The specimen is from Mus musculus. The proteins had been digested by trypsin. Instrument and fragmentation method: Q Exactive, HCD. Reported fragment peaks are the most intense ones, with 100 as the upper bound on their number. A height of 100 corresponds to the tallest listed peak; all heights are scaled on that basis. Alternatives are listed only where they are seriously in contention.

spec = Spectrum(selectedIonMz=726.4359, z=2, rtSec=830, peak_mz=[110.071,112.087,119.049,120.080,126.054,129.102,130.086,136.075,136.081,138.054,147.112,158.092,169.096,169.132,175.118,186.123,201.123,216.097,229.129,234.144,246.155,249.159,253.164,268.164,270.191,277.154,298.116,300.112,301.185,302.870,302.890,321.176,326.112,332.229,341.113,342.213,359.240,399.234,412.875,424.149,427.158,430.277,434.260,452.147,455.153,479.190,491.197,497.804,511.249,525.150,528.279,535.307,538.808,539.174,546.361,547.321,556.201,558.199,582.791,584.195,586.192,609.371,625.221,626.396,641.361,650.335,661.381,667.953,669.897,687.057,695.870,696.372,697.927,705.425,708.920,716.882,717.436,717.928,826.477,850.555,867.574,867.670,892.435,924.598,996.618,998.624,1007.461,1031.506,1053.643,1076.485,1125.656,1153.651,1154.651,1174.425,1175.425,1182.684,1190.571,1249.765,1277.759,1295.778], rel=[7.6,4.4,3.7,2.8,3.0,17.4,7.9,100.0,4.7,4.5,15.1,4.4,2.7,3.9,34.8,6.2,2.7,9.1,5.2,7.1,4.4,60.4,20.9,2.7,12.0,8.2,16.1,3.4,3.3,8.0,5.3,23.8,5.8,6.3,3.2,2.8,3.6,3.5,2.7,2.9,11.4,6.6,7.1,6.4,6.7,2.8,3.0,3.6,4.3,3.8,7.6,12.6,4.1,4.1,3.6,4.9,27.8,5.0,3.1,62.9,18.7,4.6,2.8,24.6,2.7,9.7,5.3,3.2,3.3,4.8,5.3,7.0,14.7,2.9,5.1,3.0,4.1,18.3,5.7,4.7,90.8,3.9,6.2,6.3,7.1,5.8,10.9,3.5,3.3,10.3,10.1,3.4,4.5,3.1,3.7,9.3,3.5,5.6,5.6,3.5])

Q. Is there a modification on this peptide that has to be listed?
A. Yes (carbamidomethylation on K6).

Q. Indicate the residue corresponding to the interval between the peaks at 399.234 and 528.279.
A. Gap 129.045: glutamate (E), residue mass 129.043.

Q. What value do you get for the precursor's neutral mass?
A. The expression (m/z − 1.00728) × 2 evaluates to 1450.857 Da.

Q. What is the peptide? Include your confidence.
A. LREELK(+57.02)PVALAR
Probability: 90%

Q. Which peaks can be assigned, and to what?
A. 112.087: imm R-NH3 | 158.092: y1-NH3+ | 175.118: y1+ | 229.129: y2-NH3+ | 246.155: y2+ | 253.164: b2-NH3+ | 268.164: int(PVA) | 270.191: b2+ | 342.213: y3-NH3+ | 359.240: y3+ | 399.234: b3+ | 430.277: y4+ | 511.249: b4-NH3+ | 528.279: b4+ | 538.808: b9-NH3++ | 547.321: b9++ | 609.371: y6-NH3+ | 626.396: y6+ | 641.361: b5+ | 661.381: y11-NH3++ | 669.897: y11++ | 717.436: precursor-H2O++ | 717.928: precursor-NH3++ | 826.477: b6+ | 924.598: y8+ | 1053.643: y9+ | 1182.684: y10+ | 1249.765: a11+ | 1277.759: b11+